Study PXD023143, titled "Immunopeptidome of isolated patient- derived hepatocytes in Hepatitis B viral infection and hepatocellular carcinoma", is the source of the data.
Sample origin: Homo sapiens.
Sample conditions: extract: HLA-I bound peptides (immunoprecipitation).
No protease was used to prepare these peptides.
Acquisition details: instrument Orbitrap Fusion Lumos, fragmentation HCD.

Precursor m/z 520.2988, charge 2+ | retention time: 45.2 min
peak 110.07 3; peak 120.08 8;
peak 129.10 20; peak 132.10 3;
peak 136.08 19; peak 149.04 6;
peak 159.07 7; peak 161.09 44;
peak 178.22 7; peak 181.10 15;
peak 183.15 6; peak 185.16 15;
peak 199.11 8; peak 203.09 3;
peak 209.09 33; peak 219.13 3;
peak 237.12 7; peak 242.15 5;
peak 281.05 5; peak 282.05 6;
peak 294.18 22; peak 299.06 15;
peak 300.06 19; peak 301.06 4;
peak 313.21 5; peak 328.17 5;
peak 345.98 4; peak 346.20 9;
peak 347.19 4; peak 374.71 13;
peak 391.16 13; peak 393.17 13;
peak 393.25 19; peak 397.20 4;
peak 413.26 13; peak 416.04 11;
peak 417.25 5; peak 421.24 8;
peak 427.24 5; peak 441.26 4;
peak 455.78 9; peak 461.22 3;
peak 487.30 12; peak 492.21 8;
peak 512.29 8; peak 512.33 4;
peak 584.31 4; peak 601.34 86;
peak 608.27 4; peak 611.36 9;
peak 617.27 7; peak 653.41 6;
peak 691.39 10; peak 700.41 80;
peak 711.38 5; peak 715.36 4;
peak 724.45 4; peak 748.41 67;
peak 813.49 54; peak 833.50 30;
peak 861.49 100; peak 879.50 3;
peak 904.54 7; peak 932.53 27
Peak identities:
- y2, 161.09
- a2, 199.11
- b2-H2O, 209.09
- internal-GLA, 242.15
- internal-NRG, 328.17
- b6-H2O 2+, 346.20
- b7-H2O 2+, 374.71
- b4-H2O, 421.24
- internal-VNRG, 427.24
- internal-NRGL, 441.26
- y9 2+, 455.78
- y5, 487.30
- y6-NH3, 584.31
- y6, 601.34
- b6-H2O, 691.39
- y7, 700.41
- b7-H2O, 748.41
- y8, 813.49
- b8-H2O, 861.49
- b8, 879.50
- b9-H2O, 932.53
First choice: EPIVNRGLAA
Probability: 99%
Also possible: none found
Mods: none; Molecular formula: C45H78N14O14; Calculated monoisotopic mass: 1038.5822 Da; Cleavages seen: 6 of 9; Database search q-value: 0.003; Protein match: U4/U6.U5 tri-snRNP-associated protein 1 (SART1, O43290); Taxon: Homo sapiens; Precursor neutral mass: 1038.583 Da; Stretches of unproven order: R6-L8